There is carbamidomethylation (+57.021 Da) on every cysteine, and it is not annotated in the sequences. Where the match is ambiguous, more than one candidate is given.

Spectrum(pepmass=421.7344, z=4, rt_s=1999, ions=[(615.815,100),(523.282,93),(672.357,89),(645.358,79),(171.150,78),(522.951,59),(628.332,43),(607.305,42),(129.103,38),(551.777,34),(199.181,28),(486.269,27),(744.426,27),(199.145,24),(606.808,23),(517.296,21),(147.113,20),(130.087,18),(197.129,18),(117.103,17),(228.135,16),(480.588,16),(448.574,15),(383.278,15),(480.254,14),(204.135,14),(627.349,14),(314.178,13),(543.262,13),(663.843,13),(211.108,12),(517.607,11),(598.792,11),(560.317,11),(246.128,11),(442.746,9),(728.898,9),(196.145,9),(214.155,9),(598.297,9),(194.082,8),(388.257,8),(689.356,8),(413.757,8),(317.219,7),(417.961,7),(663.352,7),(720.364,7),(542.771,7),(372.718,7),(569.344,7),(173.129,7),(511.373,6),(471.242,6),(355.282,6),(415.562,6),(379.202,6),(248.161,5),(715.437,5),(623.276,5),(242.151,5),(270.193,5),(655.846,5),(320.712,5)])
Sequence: VQLIQREQEQREK
Estimated confidence: secure, 99%
Next best: none in contention
Modified residues: none | Formula: C70H122N24O24 | Mass error: +1.3 ppm | Share of listed intensity explained: 35% | Bond coverage: 6 of 12 | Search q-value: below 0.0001 | From protein: Small ribosomal subunit protein mS27 (Mrps27, Q8BK72) | Protein positions: 388-400 | Order not shown by the fragments: V1-Q2, Q5-Q8, Q10-E12
Annotated peaks:
- 147.113: y1 +K
- 560.317: y4 +QRE
- 689.356: y5 +E
- 615.815: y9^2
- 672.357: y10^2 +I
- 448.574: y10^3
- 728.898: y11^2 +L
- 486.269: y11^3
- 228.135: b2 +VQ
- 129.103: y1-H2O
- 130.087: y1-NH3
- 606.808: y9-H2O^2
- 607.305: y9-NH3^2
- 663.352: y10-H2O^2
- 663.843: y10-NH3^2
- 211.108: b2-NH3

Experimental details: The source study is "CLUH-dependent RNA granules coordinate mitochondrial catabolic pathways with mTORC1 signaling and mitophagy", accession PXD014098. Biological source: Mus musculus. The sample: material: primary hepatocytes; genotype: liver-specific Cluh knockout. Proteolytic enzyme: trypsin. These are HCD spectra acquired on Q Exactive.